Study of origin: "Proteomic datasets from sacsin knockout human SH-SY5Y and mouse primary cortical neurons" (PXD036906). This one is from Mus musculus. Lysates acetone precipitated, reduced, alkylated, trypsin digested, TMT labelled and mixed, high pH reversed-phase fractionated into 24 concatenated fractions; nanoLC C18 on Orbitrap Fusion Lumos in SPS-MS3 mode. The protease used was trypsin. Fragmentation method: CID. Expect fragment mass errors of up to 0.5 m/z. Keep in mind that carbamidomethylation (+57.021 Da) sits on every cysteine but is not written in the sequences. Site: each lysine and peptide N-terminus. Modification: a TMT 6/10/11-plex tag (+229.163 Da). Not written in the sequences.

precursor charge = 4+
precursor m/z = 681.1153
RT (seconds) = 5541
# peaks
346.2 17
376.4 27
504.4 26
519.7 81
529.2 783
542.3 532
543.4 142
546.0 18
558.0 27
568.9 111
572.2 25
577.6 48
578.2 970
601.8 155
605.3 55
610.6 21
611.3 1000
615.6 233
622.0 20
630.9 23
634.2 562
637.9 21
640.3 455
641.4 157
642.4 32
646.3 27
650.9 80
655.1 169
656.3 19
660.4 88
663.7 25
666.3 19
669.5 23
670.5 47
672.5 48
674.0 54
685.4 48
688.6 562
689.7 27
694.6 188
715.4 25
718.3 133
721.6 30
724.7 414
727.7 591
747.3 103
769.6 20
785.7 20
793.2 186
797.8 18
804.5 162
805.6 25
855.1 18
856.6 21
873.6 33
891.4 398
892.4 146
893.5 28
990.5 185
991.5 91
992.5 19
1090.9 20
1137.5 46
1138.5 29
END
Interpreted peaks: 346.2 (y3), 529.2 (b10+++), 542.3 (y5), 543.4 (y5 M+1), 558.0 (b6++), 578.2 (b11+++), 611.3 (b12+++), 615.6 (b7++), 637.9 (y11++), 640.3 (b13+++), 641.4 (y6), 642.4 (y6 M+1), 650.9 (b8++), 694.6 (b14+++), 724.7 (b9++), 727.7 (b15+++), 747.3 (y13++), 793.2 (b10++), 804.5 (y7), 805.6 (y7 M+1), 856.6 (b4), 873.6 (y8-H2O), 891.4 (y8), 892.4 (y8 M+1), 990.5 (y9), 991.5 (y9 M+1), 1137.5 (y10), 1138.5 (y10 M+1)
Best hit: TPAKEEDAFHFVSYVPVNGR
Reliability: 99%
Also possible: n/a
Chemical formula: C119[13C]8H191N29[15N]2O35; Share of listed intensity explained: 73%; Backbone bonds with an ion: 12 of 19; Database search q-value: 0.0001; Organism: Mus musculus; Measured neutral mass: 2720.432 Da; Stretches of unproven order: T1-K4, P16-V17, N18-R20